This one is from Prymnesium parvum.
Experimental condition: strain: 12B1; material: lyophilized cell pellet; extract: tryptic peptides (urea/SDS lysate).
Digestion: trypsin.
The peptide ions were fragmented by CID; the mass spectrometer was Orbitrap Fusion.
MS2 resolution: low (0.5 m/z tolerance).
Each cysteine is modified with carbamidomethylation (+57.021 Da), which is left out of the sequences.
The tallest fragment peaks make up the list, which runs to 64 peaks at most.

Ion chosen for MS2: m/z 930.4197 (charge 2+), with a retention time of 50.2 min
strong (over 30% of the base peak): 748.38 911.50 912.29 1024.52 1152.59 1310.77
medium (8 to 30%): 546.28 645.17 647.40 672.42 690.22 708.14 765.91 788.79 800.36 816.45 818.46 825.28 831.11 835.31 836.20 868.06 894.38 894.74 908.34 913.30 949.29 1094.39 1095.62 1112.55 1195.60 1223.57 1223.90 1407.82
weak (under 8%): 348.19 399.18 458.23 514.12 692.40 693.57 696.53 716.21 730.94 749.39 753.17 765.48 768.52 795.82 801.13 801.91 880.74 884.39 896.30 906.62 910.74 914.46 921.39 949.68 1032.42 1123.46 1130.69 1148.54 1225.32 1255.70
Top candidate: AEM[Oxidation]TTSAGAIYTTENAGR
P(correct): 99%
Competing matches: none found
Elemental formula: C75H122N22O31S; Backbone bonds with an ion: 10 of 17; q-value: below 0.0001; Species: Prymnesium parvum; Neutral mass: 1858.825 Da; Order taken from the database: A1-M3, E14-R18
Fragment matches: b3 = 348.19, y4-H2O = 399.18, y5 = 546.28, y6 = 647.40, b7-H2O = 690.22, b7 = 708.14, y7 = 748.38, y7 isotope = 749.39, b8 = 765.48, b9-H2O = 818.46, y8-NH3 = 894.38, y8 = 911.50, b10 = 949.29, y9 = 1024.52, b11-H2O = 1094.39, y10 = 1095.62, b11 = 1112.55, y11 = 1152.59, b12-H2O = 1195.60, y12 = 1223.57, y13 = 1310.77